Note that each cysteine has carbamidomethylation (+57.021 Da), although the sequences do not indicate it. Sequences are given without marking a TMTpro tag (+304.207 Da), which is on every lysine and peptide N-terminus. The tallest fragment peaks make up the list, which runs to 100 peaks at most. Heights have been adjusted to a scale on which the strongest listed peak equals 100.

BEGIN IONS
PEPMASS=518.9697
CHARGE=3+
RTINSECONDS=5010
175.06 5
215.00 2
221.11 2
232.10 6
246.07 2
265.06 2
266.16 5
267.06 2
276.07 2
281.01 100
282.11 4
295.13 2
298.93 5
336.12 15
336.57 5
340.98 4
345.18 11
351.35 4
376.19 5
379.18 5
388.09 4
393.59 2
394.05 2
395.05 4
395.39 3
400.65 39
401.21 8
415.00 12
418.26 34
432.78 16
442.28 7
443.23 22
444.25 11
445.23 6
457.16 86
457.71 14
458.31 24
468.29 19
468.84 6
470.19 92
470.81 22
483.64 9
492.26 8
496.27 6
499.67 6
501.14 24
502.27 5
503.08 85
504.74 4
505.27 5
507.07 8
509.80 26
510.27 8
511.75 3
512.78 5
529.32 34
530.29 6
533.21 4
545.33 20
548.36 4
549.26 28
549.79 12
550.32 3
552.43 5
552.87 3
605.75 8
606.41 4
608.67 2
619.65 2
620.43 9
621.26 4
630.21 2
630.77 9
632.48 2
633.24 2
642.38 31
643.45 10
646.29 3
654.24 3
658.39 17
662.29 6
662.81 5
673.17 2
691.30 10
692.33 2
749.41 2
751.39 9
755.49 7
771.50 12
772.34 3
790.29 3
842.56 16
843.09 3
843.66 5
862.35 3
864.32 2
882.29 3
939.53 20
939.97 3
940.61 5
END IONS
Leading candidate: HGGDEILALLGR
ID confidence: very high
Elemental formula: C62[13C]7H116N18[15N]2O20; Mass error: +1.4 ppm; Explained intensity: 28%; Cleavages seen: 9 of 11; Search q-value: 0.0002; Residues the ladder does not order: G2-D4
Fragment assignments: 175.06 [y1], 232.10 [y2], 336.12 [b4^2+], 345.18 [y3], 400.65 [b5^2+], 442.28 [b1], 443.23 [y8^2+], 457.16 [b6^2+], 529.32 [y5], 530.29 [y5 iso1], 549.26 [b8^2+], 605.75 [b9^2+], 642.38 [y6], 643.45 [y6 iso1], 691.30 [b11^2+], 755.49 [y7]

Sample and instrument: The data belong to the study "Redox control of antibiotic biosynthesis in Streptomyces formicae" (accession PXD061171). The sample derives from Streptomyces formicae. Sample details: material: whole-cell biomass; medium: SFM agar; time: 5 days growth. Protease: trypsin. Instrument: Orbitrap Eclipse (fragmentation by CID). Fragments were measured at unit resolution, so match them within 0.5 m/z.